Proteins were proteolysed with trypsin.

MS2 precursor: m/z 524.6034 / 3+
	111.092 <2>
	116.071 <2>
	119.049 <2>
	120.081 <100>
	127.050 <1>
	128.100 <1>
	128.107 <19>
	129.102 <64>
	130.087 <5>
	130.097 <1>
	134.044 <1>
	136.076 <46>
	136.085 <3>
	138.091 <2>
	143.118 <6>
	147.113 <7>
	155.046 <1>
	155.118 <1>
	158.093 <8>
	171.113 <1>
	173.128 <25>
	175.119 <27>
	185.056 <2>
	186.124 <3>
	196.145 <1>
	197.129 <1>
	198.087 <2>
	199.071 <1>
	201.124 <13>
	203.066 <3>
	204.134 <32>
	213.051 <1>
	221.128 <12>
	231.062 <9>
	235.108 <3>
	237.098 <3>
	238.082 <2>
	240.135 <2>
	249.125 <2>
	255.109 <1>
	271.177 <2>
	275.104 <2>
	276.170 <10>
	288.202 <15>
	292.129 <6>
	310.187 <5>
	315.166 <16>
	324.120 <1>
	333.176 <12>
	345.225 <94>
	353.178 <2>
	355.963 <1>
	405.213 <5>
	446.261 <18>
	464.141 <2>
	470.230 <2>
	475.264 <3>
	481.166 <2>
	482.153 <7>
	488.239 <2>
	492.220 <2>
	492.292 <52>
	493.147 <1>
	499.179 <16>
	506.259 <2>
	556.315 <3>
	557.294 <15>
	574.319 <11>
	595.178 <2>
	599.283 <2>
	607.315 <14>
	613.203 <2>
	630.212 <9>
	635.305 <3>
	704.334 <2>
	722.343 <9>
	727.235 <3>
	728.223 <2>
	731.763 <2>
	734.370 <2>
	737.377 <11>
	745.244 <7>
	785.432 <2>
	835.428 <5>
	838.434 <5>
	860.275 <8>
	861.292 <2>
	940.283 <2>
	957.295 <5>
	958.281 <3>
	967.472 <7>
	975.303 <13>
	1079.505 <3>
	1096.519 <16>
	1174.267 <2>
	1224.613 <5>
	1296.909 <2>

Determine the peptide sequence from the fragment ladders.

Precursor record: m/z 524.6034 | charge 3+ | neutral mass 1570.788 Da.

y series, reading in from the C-terminus, initial value water plus a proton (19.018):
y1 147.113: +128.095 = K
y2 204.134: +57.021 = G
y3 333.176: +129.042 = E
y4 446.261: +113.085 = L/I
y5 574.319: +128.058 = Q
y6 737.377: +163.058 = Y
y7 838.434: +101.057 = T
y8 967.472: +129.038 = E
y9 1096.519: +129.047 = E
y10 1224.613: +128.094 = K
Step from the final y ion to the whole peptide (MH+): 347.18 = a stretch of undetermined residues

b series, reading in from the N-terminus, initial value a proton (1.007):
b2 201.124: +200.117 = a gap that could be L/I + S, or T + V
b ion 734.370: +533.246 = a stretch of undetermined residues
b ion 835.428: +101.058 = T

Given the precursor mass, the b ion at 201.124 and the y ion at 1224.613 break bonds that are 147.07 apart: F

That gives <200.117>FKEETYQLEGK; these steps do not settle the rest. L = Leu or Ile.

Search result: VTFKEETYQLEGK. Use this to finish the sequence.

The gap of 200.117 is VT, calculated 200.116.
Total: 1570.788 Da calculated, 1570.788 Da from the precursor.

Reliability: very high
Explained peaks:
120.08,Imm-F
129.10,y1-18
130.09,y1-17
136.08,Imm-Y
147.11,y1
173.13,a2
186.12,y2-18
201.12,b2
204.13,y2
221.13,int. TF-28
249.13,int. TF
276.17,int. FK
292.13,int. YQ
315.17,y3-18
333.18,y3
405.21,int. FKE
446.26,y4
488.24,int. KEET
506.26,int. TFKE
556.32,y5-18
557.29,y5-17
574.32,y5
704.33,b12-18^2+
734.37,b6
737.38,y6
835.43,b7
838.43,y7
967.47,y8
1096.52,y9
1224.61,y10